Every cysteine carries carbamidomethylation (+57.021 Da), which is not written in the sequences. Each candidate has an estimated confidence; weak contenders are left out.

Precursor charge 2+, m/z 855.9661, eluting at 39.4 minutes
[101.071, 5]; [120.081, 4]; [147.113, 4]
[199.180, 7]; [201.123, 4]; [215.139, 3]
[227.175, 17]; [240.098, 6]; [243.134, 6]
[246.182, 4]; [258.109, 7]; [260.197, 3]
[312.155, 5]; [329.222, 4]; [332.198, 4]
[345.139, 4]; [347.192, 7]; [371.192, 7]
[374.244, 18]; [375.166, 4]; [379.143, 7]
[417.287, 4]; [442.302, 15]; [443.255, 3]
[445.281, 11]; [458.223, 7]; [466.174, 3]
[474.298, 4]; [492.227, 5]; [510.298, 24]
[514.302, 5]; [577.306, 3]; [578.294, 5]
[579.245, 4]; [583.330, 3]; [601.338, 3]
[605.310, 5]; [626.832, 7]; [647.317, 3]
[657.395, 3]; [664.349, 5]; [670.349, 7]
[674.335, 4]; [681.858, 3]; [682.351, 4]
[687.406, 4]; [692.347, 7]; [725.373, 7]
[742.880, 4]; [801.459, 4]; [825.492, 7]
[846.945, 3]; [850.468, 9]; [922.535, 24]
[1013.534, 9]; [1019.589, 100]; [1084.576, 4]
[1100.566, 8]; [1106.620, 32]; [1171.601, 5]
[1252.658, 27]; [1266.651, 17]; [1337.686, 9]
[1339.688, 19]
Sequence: LLFACSPPPASQPVVK - secure
Calculated mass: 1709.9175 Da; Error: +0.1 ppm; Backbone bonds with an ion: 10 of 15; Measured neutral mass: 1709.918 Da; Order not shown by the fragments: P8-A10, S11-Q12, P13-V14
Peak annotations:
[101.071, 5] = imm(Q); [120.081, 4] = imm(F); [147.113, 4] = y(1)
[199.180, 7] = a(2); [201.123, 4] = unknown; [215.139, 3] = unknown
[227.175, 17] = b(2); [240.098, 6] = unknown; [243.134, 6] = unknown
[246.182, 4] = y(2); [258.109, 7] = unknown; [260.197, 3] = unknown
[312.155, 5] = unknown; [329.222, 4] = unknown; [332.198, 4] = int LFA
[345.139, 4] = unknown; [347.192, 7] = unknown; [371.192, 7] = unknown
[374.244, 18] = b(3); [375.166, 4] = unknown; [379.143, 7] = int FAC
[417.287, 4] = a(4); [442.302, 15] = y(4); [443.255, 3] = unknown
[445.281, 11] = b(4); [458.223, 7] = unknown; [466.174, 3] = int FACS
[474.298, 4] = unknown; [492.227, 5] = int LFAC; [510.298, 24] = y(10)^2+
[514.302, 5] = unknown; [577.306, 3] = unknown; [578.294, 5] = int PPPASQ
[579.245, 4] = unknown; [583.330, 3] = unknown; [601.338, 3] = unknown
[605.310, 5] = b(5); [626.832, 7] = unknown; [647.317, 3] = unknown
[657.395, 3] = y(6); [664.349, 5] = a(6); [670.349, 7] = unknown
[674.335, 4] = b(6)-18; [681.858, 3] = unknown; [682.351, 4] = unknown
[687.406, 4] = unknown; [692.347, 7] = b(6); [725.373, 7] = unknown
[742.880, 4] = y(14)^2+; [801.459, 4] = unknown; [825.492, 7] = unknown
[846.945, 3] = unknown; [850.468, 9] = unknown; [922.535, 24] = y(9)
[1013.534, 9] = unknown; [1019.589, 100] = y(10); [1084.576, 4] = unknown
[1100.566, 8] = unknown; [1106.620, 32] = y(11); [1171.601, 5] = unknown
[1252.658, 27] = unknown; [1266.651, 17] = y(12); [1337.686, 9] = y(13)
[1339.688, 19] = unknown

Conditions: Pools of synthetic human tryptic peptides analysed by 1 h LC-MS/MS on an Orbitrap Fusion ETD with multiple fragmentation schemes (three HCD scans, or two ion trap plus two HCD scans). Sample details: run type: standard. The data were collected using HCD fragmentation. No biological sample was used; the peptides were synthesised.